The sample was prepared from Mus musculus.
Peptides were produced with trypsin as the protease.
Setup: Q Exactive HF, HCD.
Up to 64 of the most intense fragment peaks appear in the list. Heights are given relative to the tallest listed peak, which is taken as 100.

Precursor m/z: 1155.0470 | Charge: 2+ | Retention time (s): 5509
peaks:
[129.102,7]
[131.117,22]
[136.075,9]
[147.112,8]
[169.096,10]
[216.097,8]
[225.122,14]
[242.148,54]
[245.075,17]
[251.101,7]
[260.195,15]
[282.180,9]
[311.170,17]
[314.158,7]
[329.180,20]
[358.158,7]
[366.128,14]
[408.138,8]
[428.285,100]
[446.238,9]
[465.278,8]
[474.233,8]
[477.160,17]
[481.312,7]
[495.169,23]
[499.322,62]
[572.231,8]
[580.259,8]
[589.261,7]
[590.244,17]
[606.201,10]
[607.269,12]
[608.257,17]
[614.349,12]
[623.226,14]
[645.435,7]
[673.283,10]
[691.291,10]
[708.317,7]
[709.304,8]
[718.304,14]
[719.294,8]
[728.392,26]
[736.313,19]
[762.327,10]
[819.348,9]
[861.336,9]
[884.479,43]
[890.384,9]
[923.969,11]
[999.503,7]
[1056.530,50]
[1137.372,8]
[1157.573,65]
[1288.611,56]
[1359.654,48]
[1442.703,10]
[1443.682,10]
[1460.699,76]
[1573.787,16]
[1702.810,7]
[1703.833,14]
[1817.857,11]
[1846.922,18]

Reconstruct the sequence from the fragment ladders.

The neutral mass of the precursor (m/z 1155.0470, 2+) is 2308.079 Da.

The y ladder begins at 19.018 (water plus a proton) and is read from the C-terminus:
y1 147.112: +128.094 = K
y2 260.195: +113.083 = L/I
y4 428.285: +168.090 = a gap that could be A + P
y5 499.322: +71.037 = A
y6 614.349: +115.027 = D
y7 728.392: +114.043 = N
y ion 884.479: +156.087 = a gap that could be R, or G + V
y ion 999.503: +115.024 = D
y ion 1056.530: +57.027 = G
y ion 1157.573: +101.043 = T
y ion 1288.611: +131.038 = M
y ion 1359.654: +71.043 = A
y ion 1460.699: +101.045 = T
y ion 1573.787: +113.088 = L/I
y ion 1702.810: +129.023 = E
y ion 1817.857: +115.047 = D
From the final y ion to the full peptide (MH+): 491.23 = a gap, left open

b series, read from the N-terminus, beginning at a proton (1.007):
b2 242.148: +241.141 = a gap that could be L/I + Q
b3 329.180: +87.032 = S
b5 607.269: +278.089 = a gap that could be D + Y, or F + M, or M + M(+15.99)
b6 736.313: +129.044 = E

Between the cleavages of b 329.180 and y 1817.857, by the precursor mass: 163.06 = Y

Partial sequence: {241.141}SYDELTAMTGD{156.087}NDA{168.090}LK. Each L may be isoleucine.

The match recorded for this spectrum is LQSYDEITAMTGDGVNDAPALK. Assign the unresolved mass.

Gap 241.141 -> LQ (241.143)
Gap 156.087 -> GV (156.090)
Gap 168.090 -> PA (168.090)
Whole peptide: calculated 2308.089 Da, measured 2308.079.

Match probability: 99%
Labelled peaks: 428.285 -> y4, 1460.699 -> y15, 1157.573 -> y12, 499.322 -> y5, 1288.611 -> y13, 242.148 -> b2, 1056.530 -> y11, 1359.654 -> y14, 884.479 -> y9, 728.392 -> y7, 495.169 -> SYDE internal, 329.180 -> b3, 736.313 -> b6, 311.170 -> b3-H2O, 245.075 -> DE internal, 590.244 -> b5-NH3, 1573.787 -> y16, 260.195 -> y2, 718.304 -> b6-H2O, 225.122 -> b2-NH3, 366.128 -> SYD internal, 607.269 -> b5, 614.349 -> y6, 1817.857 -> y18, 1442.703 -> y15-H2O, 169.096 -> AP internal, 1443.682 -> y15-NH3, 282.180 -> PAL internal, 136.075 -> imm Y, 474.233 -> b4-H2O, 408.138 -> YDE internal, 147.112 -> y1, 216.097 -> QS internal, 719.294 -> b6-NH3, 129.102 -> y1-H2O, 358.158 -> DEI internal, 589.261 -> b5-H2O, 999.503 -> y10, 1702.810 -> y17, 251.101 -> SY internal, 708.317 -> a6